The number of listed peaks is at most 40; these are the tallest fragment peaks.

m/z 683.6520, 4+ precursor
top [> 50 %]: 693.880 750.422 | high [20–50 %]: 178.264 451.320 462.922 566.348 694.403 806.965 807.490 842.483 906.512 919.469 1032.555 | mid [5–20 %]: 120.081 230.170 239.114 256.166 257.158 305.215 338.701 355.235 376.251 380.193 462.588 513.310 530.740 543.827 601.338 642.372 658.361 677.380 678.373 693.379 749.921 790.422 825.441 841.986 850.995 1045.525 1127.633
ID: [TMTpro]-GEYK[TMTpro]DNALLAQLIQDK[TMTpro] [high, 99%]
Modified residues: a TMTpro tag on the N-terminus, a TMTpro tag on K4 and a TMTpro tag on K16
Molecular formula: C104[13C]21H206N24[15N]6O36
Monoisotopic mass: 2730.5738 Da
Matched intensity: 62%
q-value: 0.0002
Species: Mus musculus
Neutral mass: 2730.579 Da
Marked peaks: 451.32 [y1+]; 566.35 [y2+]; 694.40 [y3+]; 807.49 [y4+]; 543.83 [b4++]; 601.34 [b5++]; 658.36 [b6++]; 693.88 [b7++]; 750.42 [b8++]; 806.97 [b9++]; 842.48 [b10++]; 906.51 [b11++]; 677.38 [y3-NH3+]; 338.70 [y3-H2O++]; 355.24 [QLI internal]; 825.44 [YK[TMTpro]DN internal]; 305.22 [intact tag]

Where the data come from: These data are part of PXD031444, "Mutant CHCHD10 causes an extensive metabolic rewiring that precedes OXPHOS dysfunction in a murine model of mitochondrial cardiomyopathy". Organism of origin: Mus musculus. Experimental condition: material: heart. The proteins had been digested by trypsin. Spectra from Orbitrap Fusion Lumos, fragmentation method HCD.